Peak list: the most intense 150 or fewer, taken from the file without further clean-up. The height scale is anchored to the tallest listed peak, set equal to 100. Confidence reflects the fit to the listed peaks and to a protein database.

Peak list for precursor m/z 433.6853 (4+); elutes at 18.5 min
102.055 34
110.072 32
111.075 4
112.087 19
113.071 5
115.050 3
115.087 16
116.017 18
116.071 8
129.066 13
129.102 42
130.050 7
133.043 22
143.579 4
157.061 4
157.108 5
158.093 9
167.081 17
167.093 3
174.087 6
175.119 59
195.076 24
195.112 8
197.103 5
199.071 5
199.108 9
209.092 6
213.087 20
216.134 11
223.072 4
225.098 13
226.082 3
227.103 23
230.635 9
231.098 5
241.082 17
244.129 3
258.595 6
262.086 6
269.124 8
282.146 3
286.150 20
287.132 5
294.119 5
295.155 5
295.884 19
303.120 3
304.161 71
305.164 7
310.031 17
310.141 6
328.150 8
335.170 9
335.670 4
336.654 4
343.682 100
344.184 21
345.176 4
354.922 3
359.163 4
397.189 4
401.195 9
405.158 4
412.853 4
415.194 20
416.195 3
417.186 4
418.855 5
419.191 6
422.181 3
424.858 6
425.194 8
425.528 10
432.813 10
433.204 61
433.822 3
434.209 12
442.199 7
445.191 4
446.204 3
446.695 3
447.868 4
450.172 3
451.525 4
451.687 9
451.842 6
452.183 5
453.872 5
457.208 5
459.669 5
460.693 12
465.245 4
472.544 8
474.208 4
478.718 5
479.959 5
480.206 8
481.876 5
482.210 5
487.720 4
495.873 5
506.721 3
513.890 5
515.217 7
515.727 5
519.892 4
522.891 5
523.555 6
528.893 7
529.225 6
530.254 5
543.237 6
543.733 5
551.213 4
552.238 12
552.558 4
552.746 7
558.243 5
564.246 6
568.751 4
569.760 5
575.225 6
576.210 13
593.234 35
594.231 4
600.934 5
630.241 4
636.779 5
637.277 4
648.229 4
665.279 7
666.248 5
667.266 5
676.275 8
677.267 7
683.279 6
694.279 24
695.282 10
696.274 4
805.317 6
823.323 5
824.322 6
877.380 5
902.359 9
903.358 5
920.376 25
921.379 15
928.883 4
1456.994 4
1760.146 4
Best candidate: EENSHSKPETC(cam)EER
Probability: 0.99
Elemental formula: C67H106N22O30S
Monoisotopic mass: 1730.7166 Da
Bonds covered: 8 of 13
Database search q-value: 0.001
From protein: Protein prune homolog 2 (PRUNE2, Q8WUY3)
Location: 2556-2569
Marked peaks: 175.119 = y1, 304.161 = y2, 593.234 = y4, 694.279 = y5, 823.323 = y6, 920.376 = y7, 460.693 = y7²⁺, 636.779 = y10²⁺, 424.858 = y10³⁺, 453.872 = y11³⁺, 157.108 = y1-H2O, 158.093 = y1-NH3, 286.150 = y2-H2O, 287.132 = y2-NH3, 143.579 = y2-H2O²⁺, 415.194 = y3-H2O, 575.225 = y4-H2O, 576.210 = y4-NH3, 676.275 = y5-H2O, 805.317 = y6-H2O, 902.359 = y7-H2O, 451.687 = y7-H2O²⁺, 241.082 = b2-H2O, 666.248 = b6-H2O, 446.204 = b8-H2O²⁺, 446.695 = b8-NH3²⁺, 102.055 = a1, 231.098 = a2, 310.141 = internal PET-H2O, 328.150 = internal PET, 110.072 = imm H, 112.087 = imm R-NH3, 133.043 = imm C(cam), 111.075 = imm H 13C, 305.164 = y2 13C, 416.195 = y3-H2O 13C, 425.194 = y10³⁺ 13C, 425.528 = y10³⁺ 13C2, 637.277 = y10²⁺ 13C, 695.282 = y5 13C, 903.358 = y7-H2O 13C, 921.379 = y7 13C

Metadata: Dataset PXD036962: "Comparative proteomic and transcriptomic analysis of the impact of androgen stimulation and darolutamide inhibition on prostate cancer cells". The sample was obtained from Homo sapiens. Androgen-sensitive VCaP prostate cancer cells were stimulated with the synthetic androgen R1881 and treated with the AR antagonist darolutamide, and profiled by label-free proteomics at two time points. The study compares protein responses with transcript responses to androgen stimulation and AR inhibition. Experimental condition: strain: VCaP; material: prostate cancer cell line. Protein digestion was performed with trypsin. Mass spectrometer: Q Exactive Plus. Fragmentation method: HCD.